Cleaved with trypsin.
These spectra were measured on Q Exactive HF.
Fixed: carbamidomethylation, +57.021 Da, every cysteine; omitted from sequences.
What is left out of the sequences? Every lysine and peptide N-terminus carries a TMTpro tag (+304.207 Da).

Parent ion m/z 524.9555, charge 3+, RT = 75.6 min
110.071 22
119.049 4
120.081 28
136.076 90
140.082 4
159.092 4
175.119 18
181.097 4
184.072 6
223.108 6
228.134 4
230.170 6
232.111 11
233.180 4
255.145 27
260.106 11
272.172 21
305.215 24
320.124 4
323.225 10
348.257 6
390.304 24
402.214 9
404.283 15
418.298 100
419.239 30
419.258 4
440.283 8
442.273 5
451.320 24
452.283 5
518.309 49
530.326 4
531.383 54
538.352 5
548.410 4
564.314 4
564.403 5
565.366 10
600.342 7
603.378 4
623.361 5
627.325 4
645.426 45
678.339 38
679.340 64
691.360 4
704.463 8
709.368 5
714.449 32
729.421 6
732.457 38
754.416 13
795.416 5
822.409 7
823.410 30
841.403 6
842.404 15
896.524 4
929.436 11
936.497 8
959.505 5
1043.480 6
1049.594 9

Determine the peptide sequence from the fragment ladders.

Precursor m/z = 524.9555, charge = 3+, neutral mass = 1571.845 Da.

y ions in order from the C-terminus, measured from water plus a proton (19.018):
y1 175.119: +156.101 = R
y2 272.172: +97.053 = P
y3 419.239: +147.067 = F
y4 518.309: +99.070 = V
y5 678.339: +160.030 = C(+57.02)
y6 841.403: +163.064 = Y
MH+ exceeds the last y ion by 731.45, corresponding to a stretch that the mass alone does not identify

With a proton (1.007) as the starting point, the b ladder from the N-terminus reads:
b1 418.298: +417.291 = L/I with the terminal +304.21
b2 531.383: +113.085 = L/I
b3 645.426: +114.043 = N
b4 732.457: +87.031 = S

Assigned peptide IINSYCVFPR, theoretical mass 1571.845 Da. The ladders do not distinguish L from I.

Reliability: confident, 99%
Labelled peaks: 120.081 immonium F | 136.076 immonium Y | 175.119 y1 | 228.134 internal IN | 232.111 internal CV-CO | 255.145 y2-NH3 | 260.106 internal CV | 272.172 y2 | 305.215 tag ion | 390.304 a1 | 402.214 y3-NH3 | 418.298 b1 | 419.239 y3 | 518.309 y4 | 531.383 b2 | 645.426 b3 | 678.339 y5 | 704.463 a4 | 714.449 b4-H2O | 732.457 b4 | 841.403 y6